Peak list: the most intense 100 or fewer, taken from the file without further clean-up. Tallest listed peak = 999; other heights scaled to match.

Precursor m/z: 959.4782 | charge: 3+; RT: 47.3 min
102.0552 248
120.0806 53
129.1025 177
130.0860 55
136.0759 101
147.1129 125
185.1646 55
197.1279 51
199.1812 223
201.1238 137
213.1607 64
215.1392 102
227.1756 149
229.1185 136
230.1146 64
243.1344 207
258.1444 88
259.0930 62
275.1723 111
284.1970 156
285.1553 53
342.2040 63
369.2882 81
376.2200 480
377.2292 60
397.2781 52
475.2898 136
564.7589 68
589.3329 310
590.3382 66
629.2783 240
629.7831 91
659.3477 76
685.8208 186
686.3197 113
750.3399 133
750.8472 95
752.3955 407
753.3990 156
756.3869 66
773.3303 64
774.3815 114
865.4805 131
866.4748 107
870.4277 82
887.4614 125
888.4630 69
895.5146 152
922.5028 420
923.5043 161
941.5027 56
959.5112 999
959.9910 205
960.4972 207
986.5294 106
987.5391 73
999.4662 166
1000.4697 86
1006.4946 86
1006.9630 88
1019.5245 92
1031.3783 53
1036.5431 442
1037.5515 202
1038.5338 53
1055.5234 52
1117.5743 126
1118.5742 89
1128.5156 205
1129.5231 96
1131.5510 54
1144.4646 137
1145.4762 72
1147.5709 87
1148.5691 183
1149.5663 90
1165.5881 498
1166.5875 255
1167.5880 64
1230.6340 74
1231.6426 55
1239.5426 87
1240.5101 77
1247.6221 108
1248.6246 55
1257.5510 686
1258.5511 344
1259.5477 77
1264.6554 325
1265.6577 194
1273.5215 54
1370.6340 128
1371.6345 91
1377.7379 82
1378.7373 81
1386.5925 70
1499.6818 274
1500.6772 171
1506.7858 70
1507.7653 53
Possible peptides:
- IIGIDDENEEEIEIVENGLYNVTQK (99%)
Formula: C124H198N30O48; Theoretical neutral mass: 2875.3975 Da; Precursor mass error: +5.3 ppm; Explained intensity: 69%; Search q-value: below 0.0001; Precursor neutral mass: 2875.413 Da; Stretches of unproven order: D5-E7
Fragment ions:
y1	147.1129
y2	275.1723
y3	376.2200
y4	475.2898
y5	589.3329
y6	752.3955
y7	865.4805
y8	922.5028
y9	1036.5431
y10	1165.5881
y11	1264.6554
y12	1377.7379
y13	1506.7858
b2	227.1756
b3	284.1970
b4	397.2781
b7	756.3869
b8	870.4277
b9	999.4662
b10	1128.5156
b11	1257.5510
b12	1370.6340
b13	1499.6818
y1-H2O	129.1025
y1-NH3	130.0860
y2-NH3	258.1444
y9-NH3	1019.5245
y10-H2O	1147.5709
y10-NH3	1148.5691
y11-NH3	1247.6221
b11-H2O	1239.5426
b11-NH3	1240.5101
a2	199.1812
a4	369.2882
int. IV-CO	185.1646
int. VT	201.1238
int. IV	213.1607
int. EI-CO	215.1392
int. ID	229.1185
int. TQ	230.1146
int. EI	243.1344
int. EE	259.0930
int. NGL	285.1553
int. EIV	342.2040
E immonium	102.0552
Y immonium	136.0759
y5+i	590.3382
y6+i	753.3990
y8+i	923.5043
b9+i	1000.4697
y9+i	1037.5515
b10+i	1129.5231
y10-NH3+i	1149.5663
y10+i	1166.5875
y10+2i	1167.5880
y11-NH3+i	1248.6246
b11+i	1258.5511
b11+2i	1259.5477
y11+i	1265.6577
b12+i	1371.6345
y12+i	1378.7373
b13+i	1500.6772

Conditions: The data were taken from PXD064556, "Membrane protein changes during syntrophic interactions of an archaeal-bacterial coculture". Species in the dataset: Nitratidesulfovibrio vulgaris str. Hildenborough and Methanococcus maripaludis S2. Recorded for this sample: treatment: monoculture; material: whole cells; medium: CCMA medium, anaerobic, 37 °C; time: stationary phase. For digestion, trypsin was used. Run on Orbitrap Exploris 480, fragmented with HCD.